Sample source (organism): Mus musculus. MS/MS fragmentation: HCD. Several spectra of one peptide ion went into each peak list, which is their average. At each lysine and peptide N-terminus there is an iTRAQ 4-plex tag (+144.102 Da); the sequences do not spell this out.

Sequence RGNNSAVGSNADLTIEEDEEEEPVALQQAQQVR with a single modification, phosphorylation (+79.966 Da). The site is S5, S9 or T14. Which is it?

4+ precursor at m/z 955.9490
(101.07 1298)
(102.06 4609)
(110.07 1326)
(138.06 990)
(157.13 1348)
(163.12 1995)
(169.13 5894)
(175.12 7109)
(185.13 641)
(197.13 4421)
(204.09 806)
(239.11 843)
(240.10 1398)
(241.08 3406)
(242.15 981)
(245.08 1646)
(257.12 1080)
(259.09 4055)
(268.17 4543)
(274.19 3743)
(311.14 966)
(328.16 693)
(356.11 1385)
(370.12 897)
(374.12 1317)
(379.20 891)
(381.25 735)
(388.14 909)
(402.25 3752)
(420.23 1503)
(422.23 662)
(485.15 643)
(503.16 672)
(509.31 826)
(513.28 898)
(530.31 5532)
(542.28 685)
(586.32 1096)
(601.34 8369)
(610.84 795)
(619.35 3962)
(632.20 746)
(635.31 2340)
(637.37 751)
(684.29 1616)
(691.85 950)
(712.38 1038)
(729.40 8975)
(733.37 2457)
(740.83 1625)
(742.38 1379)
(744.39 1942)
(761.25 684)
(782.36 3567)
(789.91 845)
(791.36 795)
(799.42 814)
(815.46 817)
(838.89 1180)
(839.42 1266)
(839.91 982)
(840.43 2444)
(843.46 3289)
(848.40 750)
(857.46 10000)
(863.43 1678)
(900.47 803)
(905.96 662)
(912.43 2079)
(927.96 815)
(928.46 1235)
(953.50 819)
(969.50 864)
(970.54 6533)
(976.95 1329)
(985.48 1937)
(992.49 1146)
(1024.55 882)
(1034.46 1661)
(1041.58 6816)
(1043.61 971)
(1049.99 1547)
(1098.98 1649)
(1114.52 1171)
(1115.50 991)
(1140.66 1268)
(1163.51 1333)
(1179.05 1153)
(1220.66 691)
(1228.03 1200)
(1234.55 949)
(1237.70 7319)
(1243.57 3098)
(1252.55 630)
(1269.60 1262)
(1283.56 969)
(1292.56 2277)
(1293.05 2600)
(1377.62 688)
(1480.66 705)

The modification lies on S9, hence RGNNSAVGS(ph)NADLTIEEDEEEEPVALQQAQQVR. A fit to b7 2+ at 422.23, b6 at 744.39 and b7 at 843.46 is obtained with S9 and not with S5. For b12 2+ at 684.29, b13 2+ at 740.83 and b11 at 1252.55, S9 gives a match and placement on T14 gives none.

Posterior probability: 0.98
Labelled peaks: 857.46 = y7; 729.40 = y6; 601.34 = y5; 1237.70 = y11; 175.12 = y1; 1041.58 = y9; 970.54 = y8; 169.13 = internal PV-CO; 530.31 = y4; 102.06 = imm. E; 268.17 = internal PVA; 197.13 = internal PV; 259.09 = internal EE; 619.35 = y11 2+; 402.25 = y3; 274.19 = y2; 782.36 = b14-H2O 2+; 241.08 = internal EE-H2O; 843.46 = b7; 1243.57 = b22-H3PO4 2+; 840.43 = y7-NH3; 635.31 = b12-H3PO4 2+; 912.43 = b16 2+; 744.39 = b6; 985.48 = b18-H3PO4 2+; 863.43 = b16-H3PO4 2+; 1034.46 = b18 2+; 1098.98 = b19 2+; 245.08 = internal ED; 740.83 = b13 2+; 684.29 = b12 2+; 1049.99 = b19-H3PO4 2+; 356.11 = internal EED-H2O; 742.38 = b14-H3PO4 2+; 157.13 = internal AL-CO; 1163.51 = b20 2+; 976.95 = b17 2+; 374.12 = internal EED; 101.07 = imm. Q; 1140.66 = y10; 1269.60 = b12-H3PO4; 928.46 = b17-H3PO4 2+ isotope; 1228.03 = b21 2+; 838.89 = b15-H2O 2+; 1114.52 = b20-H3PO4 2+; 1179.05 = b21-H3PO4 2+; 586.32 = b4; 257.12 = internal QQ; 712.38 = y6-NH3; 242.15 = internal LQ; 691.85 = b13-H3PO4 2+; 1234.55 = b11-H2O; 388.14 = internal EEE; 513.28 = y4-NH3; 370.12 = internal EEE-H2O; 1024.55 = y9-NH3; 969.50 = b9-H3PO4; 509.31 = internal PVALQ; 815.46 = a7; 927.96 = b17-H3PO4 2+; 610.84 = y11-NH3 2+; 791.36 = b14 2+; 637.37 = internal PVALQQ; 381.25 = internal PVAL; 1480.66 = b13; 328.16 = internal QQA; 1220.66 = y11-NH3; 542.28 = b10-H3PO4 2+; 503.16 = internal EEDE; 422.23 = b7 2+; 185.13 = internal AL; 1252.55 = b11